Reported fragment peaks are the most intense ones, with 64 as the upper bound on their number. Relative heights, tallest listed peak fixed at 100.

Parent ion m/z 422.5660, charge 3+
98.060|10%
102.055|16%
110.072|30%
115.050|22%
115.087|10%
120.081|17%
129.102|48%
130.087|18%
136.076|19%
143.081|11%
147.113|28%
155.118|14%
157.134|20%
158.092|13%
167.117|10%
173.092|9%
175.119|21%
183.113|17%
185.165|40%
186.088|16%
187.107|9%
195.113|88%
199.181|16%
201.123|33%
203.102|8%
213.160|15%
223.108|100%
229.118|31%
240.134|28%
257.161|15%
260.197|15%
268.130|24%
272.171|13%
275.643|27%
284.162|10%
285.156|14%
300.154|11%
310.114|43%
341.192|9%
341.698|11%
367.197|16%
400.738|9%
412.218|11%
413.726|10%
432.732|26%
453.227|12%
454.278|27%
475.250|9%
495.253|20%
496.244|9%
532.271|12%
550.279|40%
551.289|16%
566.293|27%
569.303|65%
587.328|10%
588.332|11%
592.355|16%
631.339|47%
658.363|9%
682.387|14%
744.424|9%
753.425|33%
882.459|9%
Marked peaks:
147.113	y1 +K
260.197	y2 +I
454.278	y4 +GH
569.303	y5 +D
682.387	y6 +I
341.698	y6 2+
753.425	y7 +A
882.459	y8 +E
186.088	b1 +[Carbamidomethyl]-Q
285.156	b2 +V
129.102	y1-H2O
130.087	y1-NH3
551.289	y5-H2O
432.732	y8-H2O 2+
268.130	b2-NH3
367.197	b3-NH3
495.253	b4-H2O
496.244	b4-NH3
566.293	b5-H2O
158.092	a1
257.161	a2
300.154	VEA internal
310.114	DGH internal
102.055	Imm-E
110.072	Imm-H
Plausible peptides:
#1 [Carbamidomethyl]-QVVEAIDGHIK: 65%
Precursor neutral mass: 1264.676 Da

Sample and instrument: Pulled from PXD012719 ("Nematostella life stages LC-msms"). Sample origin: Nematostella vectensis. The enzyme used for digestion was trypsin. Acquisition details: instrument Q Exactive, fragmentation HCD.